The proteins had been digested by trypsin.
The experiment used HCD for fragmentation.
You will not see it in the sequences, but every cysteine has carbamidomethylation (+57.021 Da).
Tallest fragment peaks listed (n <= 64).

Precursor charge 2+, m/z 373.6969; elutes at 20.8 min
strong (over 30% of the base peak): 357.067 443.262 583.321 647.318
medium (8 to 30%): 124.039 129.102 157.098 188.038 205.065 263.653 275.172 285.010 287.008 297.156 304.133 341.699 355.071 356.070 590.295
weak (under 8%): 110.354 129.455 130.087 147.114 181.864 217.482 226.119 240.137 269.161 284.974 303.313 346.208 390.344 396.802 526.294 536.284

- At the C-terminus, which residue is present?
  Lysine, written K.

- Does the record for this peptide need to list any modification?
  Yep: oxidation on M3.

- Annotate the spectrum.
  147.114 [y1 +K] | 275.172 [y3 +GA] | 346.208 [y4 +A] | 443.262 [y5 +P] | 590.295 [y6 +M(ox)] | 647.318 [y7 +G] | 157.098 [b2 +VG] | 304.133 [b3 +M(ox)] | 130.087 [y1-NH3] | 583.321 [y7-CH4SO] | 240.137 [b3-CH4SO] | 536.284 [b7-CH4SO] | 129.102 [a2] | 341.699 [precursor-CH4SO++] | 205.065 [internal GM(ox)] | 226.119 [internal PAG] | 297.156 [internal PAGA]

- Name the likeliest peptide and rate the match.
  VGM(ox)PAGAK - firm, 99%

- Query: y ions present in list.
  y1, y3, y4, y5, y6 and y7.

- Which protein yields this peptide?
  Alcohol dehydrogenase 1 (ADH1, P00330, Saccharomyces cerevisiae), residues 269 to 276.

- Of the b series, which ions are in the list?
  b2 and b3.